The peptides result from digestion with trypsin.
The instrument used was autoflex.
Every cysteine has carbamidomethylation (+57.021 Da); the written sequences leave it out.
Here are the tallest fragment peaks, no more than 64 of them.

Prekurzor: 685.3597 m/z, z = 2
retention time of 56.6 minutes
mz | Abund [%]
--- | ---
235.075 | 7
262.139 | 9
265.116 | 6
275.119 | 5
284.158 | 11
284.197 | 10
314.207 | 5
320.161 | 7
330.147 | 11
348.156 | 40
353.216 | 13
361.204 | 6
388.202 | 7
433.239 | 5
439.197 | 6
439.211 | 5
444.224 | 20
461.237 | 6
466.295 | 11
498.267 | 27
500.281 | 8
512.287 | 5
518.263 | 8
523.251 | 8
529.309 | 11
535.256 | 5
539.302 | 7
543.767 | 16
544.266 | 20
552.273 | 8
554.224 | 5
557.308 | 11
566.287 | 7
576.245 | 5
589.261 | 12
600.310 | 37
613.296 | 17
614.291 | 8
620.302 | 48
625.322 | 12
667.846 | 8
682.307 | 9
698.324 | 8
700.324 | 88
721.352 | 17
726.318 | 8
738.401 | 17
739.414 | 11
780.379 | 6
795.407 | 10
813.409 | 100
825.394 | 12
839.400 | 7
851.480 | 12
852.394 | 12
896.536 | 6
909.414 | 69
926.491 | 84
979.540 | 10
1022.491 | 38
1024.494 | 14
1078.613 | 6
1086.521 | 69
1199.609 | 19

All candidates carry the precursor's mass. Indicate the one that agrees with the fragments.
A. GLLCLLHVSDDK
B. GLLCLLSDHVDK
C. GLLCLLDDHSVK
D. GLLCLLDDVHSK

Answer: B

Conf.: 0.99
Assigned peaks:
m/z 813.409: y7
m/z 700.324: y6
m/z 926.491: y8
m/z 1086.521: y9
m/z 600.310: y10^2
m/z 498.267: y4
m/z 444.224: b4
m/z 544.266: y9^2 M+1
m/z 1199.609: y10
m/z 613.296: y5
m/z 543.767: y9^2
m/z 739.414: b7-H2O
m/z 557.308: b5
m/z 795.407: y7-H2O
m/z 284.197: b3
m/z 682.307: y6-H2O
m/z 262.139: y2
m/z 539.302: b5-H2O
m/z 361.204: y3
m/z 535.256: y9-NH3^2
m/z 314.207: int. LLS